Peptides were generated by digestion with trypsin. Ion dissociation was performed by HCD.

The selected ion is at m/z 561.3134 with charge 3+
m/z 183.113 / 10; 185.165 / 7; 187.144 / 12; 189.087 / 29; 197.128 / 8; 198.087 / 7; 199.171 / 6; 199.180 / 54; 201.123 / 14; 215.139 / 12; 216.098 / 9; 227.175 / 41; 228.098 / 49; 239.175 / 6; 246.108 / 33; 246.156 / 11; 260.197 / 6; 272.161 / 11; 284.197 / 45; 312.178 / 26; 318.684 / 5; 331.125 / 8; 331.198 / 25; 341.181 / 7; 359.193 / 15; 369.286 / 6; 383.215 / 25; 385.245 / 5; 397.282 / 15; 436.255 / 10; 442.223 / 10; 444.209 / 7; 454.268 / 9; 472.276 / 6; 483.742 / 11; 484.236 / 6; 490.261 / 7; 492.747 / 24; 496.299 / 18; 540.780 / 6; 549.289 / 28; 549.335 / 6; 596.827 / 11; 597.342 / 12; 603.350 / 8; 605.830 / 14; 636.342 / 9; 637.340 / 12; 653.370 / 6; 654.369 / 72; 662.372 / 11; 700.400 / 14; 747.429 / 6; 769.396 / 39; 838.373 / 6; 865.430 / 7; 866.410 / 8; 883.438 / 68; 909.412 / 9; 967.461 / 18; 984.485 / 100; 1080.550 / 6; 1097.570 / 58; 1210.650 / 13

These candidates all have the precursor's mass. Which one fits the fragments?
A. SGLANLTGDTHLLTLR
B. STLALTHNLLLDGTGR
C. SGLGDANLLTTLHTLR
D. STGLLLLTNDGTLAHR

The answer is STGLLLLTNDGTLAHR, option D. How many b and y ions match? 0 for A, 2 for B, 0 for C and 20 for D.

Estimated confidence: very high, 99%
Annotated peaks:
187.144  internal LT-CO
189.087  b2
197.128  internal LT-H2O
198.087  internal TN-H2O
199.180  internal LL-CO
215.139  internal LT
216.098  internal TN
227.175  internal LL
228.098  b3-H2O
246.108  b3
272.161  internal TGL
284.197  internal GLL
312.178  y2
318.684  y6-H2O++
331.125  internal TND
331.198  a4
341.181  b4-H2O
359.193  b4
383.215  y3
385.245  internal TGLL
397.282  internal GLLL
442.223  y8++
444.209  internal LTND
454.268  b5-H2O
472.276  b5
483.742  y9-H2O++
484.236  y9-NH3++
492.747  y9++
496.299  y4
540.780  y10-NH3++
549.289  y10++
596.827  y11-H2O++
597.342  y5
605.830  y11++
637.340  y6-NH3
653.370  y12-H2O++
654.369  y6
662.372  y12++
747.429  y14++
769.396  y7
865.430  y8-H2O
866.410  y8-NH3
883.438  y8
967.461  y9-NH3
984.485  y9
1080.550  y10-NH3
1097.570  y10
1210.650  y11